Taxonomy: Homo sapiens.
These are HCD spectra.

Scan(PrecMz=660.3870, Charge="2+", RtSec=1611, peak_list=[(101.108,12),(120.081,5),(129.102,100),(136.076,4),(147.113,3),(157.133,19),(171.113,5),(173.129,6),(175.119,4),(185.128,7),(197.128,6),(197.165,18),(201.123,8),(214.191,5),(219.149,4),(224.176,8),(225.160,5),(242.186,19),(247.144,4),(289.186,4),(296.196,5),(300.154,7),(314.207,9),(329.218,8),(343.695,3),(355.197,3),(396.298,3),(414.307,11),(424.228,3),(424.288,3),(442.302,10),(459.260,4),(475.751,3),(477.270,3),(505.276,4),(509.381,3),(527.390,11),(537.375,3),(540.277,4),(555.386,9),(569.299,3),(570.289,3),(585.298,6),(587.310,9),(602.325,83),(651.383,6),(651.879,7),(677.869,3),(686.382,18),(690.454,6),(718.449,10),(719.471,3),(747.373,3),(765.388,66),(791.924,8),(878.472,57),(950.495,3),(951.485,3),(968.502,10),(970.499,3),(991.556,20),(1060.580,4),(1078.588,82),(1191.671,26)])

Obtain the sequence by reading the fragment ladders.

The neutral mass is 1318.759 Da for the 2+ precursor at m/z 660.3870.

y-ion series, C-terminus onward, starting at 19.018 (water plus a proton):
y1 175.119: +156.101 = R
y ion 505.276: +330.157 = an unassigned stretch
y ion 602.325: +97.049 = P
y ion 765.388: +163.063 = Y
y ion 878.472: +113.084 = L/I
y ion 991.556: +113.084 = L/I
y ion 1078.588: +87.032 = S
y ion 1191.671: +113.083 = L/I
How far from the last y ion to MH+? 128.10 = K

Reading from the N-terminal end, the b series starts at a proton (1.007):
b2 242.186: +241.179 = a gap consistent with K + L/I
b3 329.218: +87.032 = S
b4 442.302: +113.084 = L/I
b5 555.386: +113.084 = L/I
b6 718.449: +163.063 = Y

These steps get as far as KLSLLYP[330.157 Da]R, leaving the gaps open. Leu and Ile weigh the same, so both are written L.

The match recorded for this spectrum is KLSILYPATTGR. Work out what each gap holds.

- ATTG: calculated 330.154, observed 330.157
The peptide's calculated mass is 1318.761 Da.

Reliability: 99%
Assignments: 602.325 = y6+; 1078.588 = y10+; 765.388 = y7+; 878.472 = y8+; 1191.671 = y11+; 991.556 = y9+; 242.186 = b2+; 101.108 = a1+; 527.390 = a5+; 414.307 = a4+; 718.449 = b6+; 442.302 = b4+; 314.207 = internal-LSI; 555.386 = b5+; 201.123 = internal-LS; 329.218 = b3+; 224.176 = b2-H2O+; 651.879 = precursor-NH3++; 690.454 = a6+; 585.298 = y6-NH3+; 651.383 = precursor-H2O++; 173.129 = internal-LS-CO; 214.191 = a2+; 225.160 = b2-NH3+; 296.196 = internal-LSI-H2O; 505.276 = y5+; 175.119 = y1+; 136.076 = Imm-Y; 1060.580 = y10-H2O+; 537.375 = b5-H2O+; 424.288 = b4-H2O+; 477.270 = internal-SILY; 747.373 = y7-H2O+